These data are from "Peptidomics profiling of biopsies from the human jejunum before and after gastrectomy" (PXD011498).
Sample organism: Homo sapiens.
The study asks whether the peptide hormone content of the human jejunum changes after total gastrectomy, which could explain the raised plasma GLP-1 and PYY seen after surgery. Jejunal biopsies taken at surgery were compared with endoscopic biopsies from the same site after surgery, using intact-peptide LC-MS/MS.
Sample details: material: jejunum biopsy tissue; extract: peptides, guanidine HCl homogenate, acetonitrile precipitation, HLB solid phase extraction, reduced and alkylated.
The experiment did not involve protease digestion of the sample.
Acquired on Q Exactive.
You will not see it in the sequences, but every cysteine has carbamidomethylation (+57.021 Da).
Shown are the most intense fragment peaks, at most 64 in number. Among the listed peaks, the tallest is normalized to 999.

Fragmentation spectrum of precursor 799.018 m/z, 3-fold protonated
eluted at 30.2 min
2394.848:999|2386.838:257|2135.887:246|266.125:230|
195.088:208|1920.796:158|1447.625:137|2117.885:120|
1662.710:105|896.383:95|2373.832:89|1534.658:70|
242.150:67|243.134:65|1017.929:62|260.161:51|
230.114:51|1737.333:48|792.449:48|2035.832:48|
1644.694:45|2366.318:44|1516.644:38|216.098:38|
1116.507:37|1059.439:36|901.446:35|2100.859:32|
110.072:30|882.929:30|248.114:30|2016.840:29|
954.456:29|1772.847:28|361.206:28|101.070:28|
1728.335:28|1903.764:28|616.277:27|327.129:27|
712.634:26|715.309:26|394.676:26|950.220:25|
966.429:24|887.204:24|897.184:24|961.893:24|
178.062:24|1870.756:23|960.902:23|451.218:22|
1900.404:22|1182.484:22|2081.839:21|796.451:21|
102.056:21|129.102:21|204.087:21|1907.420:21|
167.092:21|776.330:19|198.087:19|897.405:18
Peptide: GHAPGSSGHLSGADSESQEENTQL
Certainty: high
Close rivals: none found
PTMs: none
Elemental formula: C95H147N31O42
Cleavages seen: 12 of 23
Order taken from the database: G1-H2, P4-H9, S11-D14, S15-E16, Q23-L24
Peaks accounted for: 101.070: Q immonium | 102.056: E immonium | 110.072: H immonium | 167.092: a2 | 195.088: b2 | 198.087: internal-SQ-18 | 216.098: internal-SQ | 230.114: internal-TQ | 242.150: y2-18 | 243.134: y2-17 | 248.114: b3-18 | 260.161: y2 | 266.125: b3 | 361.206: y3 | 394.676: b9^2 | 451.218: b10^2 | 616.277: b14^2 | 715.309: b16-18^2 | 896.383: b19^2 | 960.902: b20^2 | 1017.929: b21^2 | 1447.625: b16 | 1516.644: b17-18 | 1534.658: b17 | 1644.694: b18-18 | 1662.710: b18 | 1903.764: b20-17 | 1920.796: b20 | 2016.840: b21-18 | 2117.885: b22-18 | 2135.887: b22